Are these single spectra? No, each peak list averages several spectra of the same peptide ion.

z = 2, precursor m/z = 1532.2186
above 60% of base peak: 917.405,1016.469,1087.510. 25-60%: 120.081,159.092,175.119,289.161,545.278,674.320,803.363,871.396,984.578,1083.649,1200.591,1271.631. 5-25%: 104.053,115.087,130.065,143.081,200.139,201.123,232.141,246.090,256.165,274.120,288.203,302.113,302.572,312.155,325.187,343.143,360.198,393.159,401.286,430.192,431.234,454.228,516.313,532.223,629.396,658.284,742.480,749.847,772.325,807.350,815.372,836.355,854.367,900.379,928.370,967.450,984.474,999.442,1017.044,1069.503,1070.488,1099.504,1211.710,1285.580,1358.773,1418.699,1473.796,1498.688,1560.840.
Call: LSNDPMNVIDWVNM(+15.99)FALAVNEENAAGGR
Probability correct: 0.99
Modified residues: oxidation on M14 | Elemental formula: C131H203N37O44S2 | Matched intensity: 74% | Bonds covered: 23 of 27 | From protein: L-serine dehydratase 1 (sdaA, P16095) | Order taken from the database: L1-S2, N3-D4, P5-M6, V12-N13
Assignments: 104.053 = imm(M) | 115.087 = internal AA-CO | 120.081 = imm(F) | 143.081 = internal AA | 159.092 = imm(W) | 175.119 = y1 | 201.123 = b2 | 232.141 = y2 | 246.090 = internal MN | 256.165 = internal ALA | 274.120 = internal DW-CO | 289.161 = y3 | 302.113 = internal DW | 343.143 = internal PMN | 360.198 = y4 | 430.192 = b4 | 431.234 = y5 | 545.278 = y6 | 658.284 = b6 | 674.320 = y7 | 772.325 = b7 | 803.363 = y8 | 854.367 = b8-NH3 | 871.396 = b8 | 900.379 = y9-NH3 | 917.405 = y9 | 967.450 = b9-NH3 | 984.474 = b9 | 999.442 = y10-NH3 | 1016.469 = y10 | 1069.503 = y11-H2O | 1070.488 = y11-NH3 | 1087.510 = y11 | 1099.504 = b10 | 1200.591 = y12 | 1271.631 = y13 | 1285.580 = b11 | 1418.699 = y14 | 1498.688 = b13

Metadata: The sample was obtained from Escherichia coli. Ions fragmented via HCD.